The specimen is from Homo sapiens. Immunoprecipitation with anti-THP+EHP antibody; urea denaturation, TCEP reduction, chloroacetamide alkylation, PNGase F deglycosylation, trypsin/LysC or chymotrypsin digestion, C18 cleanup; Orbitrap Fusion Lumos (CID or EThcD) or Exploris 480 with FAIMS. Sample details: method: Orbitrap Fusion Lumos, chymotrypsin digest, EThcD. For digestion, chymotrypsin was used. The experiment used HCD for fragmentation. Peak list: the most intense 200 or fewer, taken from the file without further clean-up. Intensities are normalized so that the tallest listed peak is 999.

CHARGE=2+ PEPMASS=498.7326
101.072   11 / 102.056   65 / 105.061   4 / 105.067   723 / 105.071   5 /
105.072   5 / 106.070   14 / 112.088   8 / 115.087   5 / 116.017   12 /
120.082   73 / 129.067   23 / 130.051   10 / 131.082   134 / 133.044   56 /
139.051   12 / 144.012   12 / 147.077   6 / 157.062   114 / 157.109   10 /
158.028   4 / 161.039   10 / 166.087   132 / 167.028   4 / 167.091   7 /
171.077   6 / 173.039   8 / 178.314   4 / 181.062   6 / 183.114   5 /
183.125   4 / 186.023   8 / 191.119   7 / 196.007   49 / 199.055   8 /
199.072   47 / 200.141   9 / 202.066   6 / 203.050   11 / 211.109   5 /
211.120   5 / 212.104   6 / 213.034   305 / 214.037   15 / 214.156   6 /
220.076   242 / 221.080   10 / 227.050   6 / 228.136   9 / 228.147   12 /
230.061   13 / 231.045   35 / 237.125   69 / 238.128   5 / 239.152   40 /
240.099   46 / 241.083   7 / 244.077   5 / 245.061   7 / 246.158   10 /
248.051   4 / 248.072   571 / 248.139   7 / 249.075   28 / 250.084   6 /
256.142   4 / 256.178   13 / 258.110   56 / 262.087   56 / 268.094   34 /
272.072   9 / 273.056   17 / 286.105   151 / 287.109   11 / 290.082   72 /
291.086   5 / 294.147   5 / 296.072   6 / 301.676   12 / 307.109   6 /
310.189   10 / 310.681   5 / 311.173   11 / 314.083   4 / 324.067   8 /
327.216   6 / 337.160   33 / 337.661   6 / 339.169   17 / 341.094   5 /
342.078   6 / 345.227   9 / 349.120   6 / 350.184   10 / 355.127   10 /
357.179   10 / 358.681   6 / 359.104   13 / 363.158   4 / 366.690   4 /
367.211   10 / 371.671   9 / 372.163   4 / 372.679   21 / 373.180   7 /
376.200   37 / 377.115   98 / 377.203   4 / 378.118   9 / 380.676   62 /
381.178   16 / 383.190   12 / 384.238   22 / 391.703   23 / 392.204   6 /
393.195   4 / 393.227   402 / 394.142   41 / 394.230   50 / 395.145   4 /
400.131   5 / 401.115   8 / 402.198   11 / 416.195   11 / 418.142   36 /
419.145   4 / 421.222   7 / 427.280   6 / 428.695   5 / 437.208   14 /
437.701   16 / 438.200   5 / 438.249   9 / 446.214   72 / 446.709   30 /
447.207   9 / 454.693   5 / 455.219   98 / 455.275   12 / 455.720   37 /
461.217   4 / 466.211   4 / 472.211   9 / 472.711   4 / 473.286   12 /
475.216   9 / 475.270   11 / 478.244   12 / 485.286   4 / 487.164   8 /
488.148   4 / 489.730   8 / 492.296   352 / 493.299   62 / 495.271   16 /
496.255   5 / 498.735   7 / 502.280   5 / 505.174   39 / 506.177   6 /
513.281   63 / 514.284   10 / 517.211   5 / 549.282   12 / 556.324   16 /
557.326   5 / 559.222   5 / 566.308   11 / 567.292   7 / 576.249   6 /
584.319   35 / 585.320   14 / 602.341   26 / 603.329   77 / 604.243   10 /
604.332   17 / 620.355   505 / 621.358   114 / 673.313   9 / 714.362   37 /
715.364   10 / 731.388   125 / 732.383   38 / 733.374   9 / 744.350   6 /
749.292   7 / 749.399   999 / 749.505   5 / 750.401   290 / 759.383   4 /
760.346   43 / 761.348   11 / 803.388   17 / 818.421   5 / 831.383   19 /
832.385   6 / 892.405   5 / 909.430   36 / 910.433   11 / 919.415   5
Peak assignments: 749.399 = y(6) | 248.072 = b(2) | 620.355 = y(5) | 393.227 = y(3) | 492.296 = y(4) | 750.401 = y(6) isotope | 220.076 = a(2) | 166.087 = y(1) | 731.388 = y(6)-H2O | 621.358 = y(5) isotope | 455.219 = y(7)^2 | 377.115 = b(3) | 603.329 = y(5)-NH3 | 120.082 = imm F | 290.082 = internal C(+57.02)E | 446.214 = y(7)-H2O^2 | 237.125 = y(2) | 102.056 = imm E | 513.281 = internal EQVR | 380.676 = b(6)^2 | 493.299 = y(4) isotope | 262.087 = internal C(+57.02)E-CO | 133.044 = imm C(cam) | 258.110 = internal EQ | 394.230 = y(3) isotope | 240.099 = internal EQ-H2O | 760.346 = b(6) | 505.174 = b(4) | 376.200 = y(3)-NH3 | 455.720 = y(7)^2 isotope | 418.142 = internal C(+57.02)EQ | 909.430 = y(7) | 446.709 = y(7)-NH3^2 | 249.075 = b(2) isotope | 384.238 = internal QVR | 831.383 = b(7) | 604.332 = y(5)-NH3 isotope | 339.169 = internal EQV-H2O | 803.388 = a(7) | 381.178 = b(6)^2 isotope | 359.104 = b(3)-H2O | 256.178 = internal VR | 230.061 = b(2)-H2O | 455.275 = internal QVRA | 228.147 = internal RA | 910.433 = y(7) isotope | 761.348 = b(6) isotope | 101.072 = imm Q | 416.195 = b(7)^2 | 475.270 = y(4)-NH3 | 604.243 = b(5) | 514.284 = internal EQVR isotope | 357.179 = internal EQV | 221.080 = a(2) isotope | 272.072 = internal C(+57.02)E-H2O | 371.671 = b(6)-H2O^2 | 447.207 = y(7)-NH3^2 isotope | 378.118 = b(3) isotope | 200.141 = internal QV-CO | 228.136 = internal QV | 489.730 = prec-H2O^2 | 487.164 = b(4)-H2O | 112.088 = imm R-NH3 | 167.091 = y(1) isotope | 498.735 = prec^2 | 349.120 = a(3) | 832.385 = b(7) isotope | 327.216 = internal VRA | 506.177 = b(4) isotope | 576.249 = a(5) | 892.405 = y(7)-NH3 | 400.131 = internal C(+57.02)EQ-H2O | 238.128 = y(2) isotope | 291.086 = internal C(+57.02)E isotope | 310.681 = y(5)^2 | 517.211 = internal C(+57.02)EQV | 419.145 = internal C(+57.02)EQ isotope | 377.203 = y(3)-NH3 isotope | 488.148 = b(4)-NH3 | 366.690 = y(6)-NH3^2 | 372.163 = b(6)-NH3^2
Shortlist: {"SC(+57.02)EQVRAF": "99%"}
Chemical formula: C41H65N13O14S
Monoisotopic mass: 995.4495 Da
Observed mass: 995.451 Da
Residues the ladder does not order: none